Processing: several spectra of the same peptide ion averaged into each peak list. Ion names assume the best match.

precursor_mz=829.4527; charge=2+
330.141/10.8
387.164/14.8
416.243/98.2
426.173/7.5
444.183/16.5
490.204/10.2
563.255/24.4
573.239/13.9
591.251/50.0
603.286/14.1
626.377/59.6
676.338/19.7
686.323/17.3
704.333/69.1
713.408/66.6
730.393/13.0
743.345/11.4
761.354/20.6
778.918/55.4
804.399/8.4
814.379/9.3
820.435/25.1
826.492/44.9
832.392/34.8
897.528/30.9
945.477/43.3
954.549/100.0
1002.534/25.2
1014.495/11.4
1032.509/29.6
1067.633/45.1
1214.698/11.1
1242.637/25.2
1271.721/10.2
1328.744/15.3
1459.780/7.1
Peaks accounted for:
| m/z | ion |
|---|---|
| 416.243 | y4 |
| 626.377 | y6 +PL |
| 713.408 | y7 +S |
| 826.492 | y8 +L |
| 897.528 | y9 +A |
| 954.549 | y10 +G |
| 1067.633 | y11 +L |
| 1214.698 | y12 +F |
| 1271.721 | y13 +G |
| 1328.744 | y14 +G |
| 1459.780 | y15 +M |
| 730.393 | y15^2+ |
| 778.918 | y16^2+ +P |
| 330.141 | b3 +TPM |
| 387.164 | b4 +G |
| 444.183 | b5 +G |
| 591.251 | b6 +F |
| 704.333 | b7 +L |
| 761.354 | b8 +G |
| 832.392 | b9 +A |
| 945.477 | b10 +L |
| 1032.509 | b11 +S |
| 1242.637 | b13 +PL |
| 426.173 | b5-H2O |
| 573.239 | b6-H2O |
| 686.323 | b7-H2O |
| 743.345 | b8-H2O |
| 814.379 | b9-H2O |
| 1014.495 | b11-H2O |
| 563.255 | a6 |
| 676.338 | a7 |
| 804.399 | a9 |
| 820.435 | precursor-H2O^2+ |
| 490.204 | internal PMGGF |
| 603.286 | internal PMGGFL |
Proposed peptide: TPMGGFLGALSPLPATK
Conf.: secure, 99%
Elemental formula: C76H124N18O21S
Residues whose order the peaks leave open: P12-L13, P14-K17

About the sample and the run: The specimen is from Zea mays. Precursors were fragmented using CID.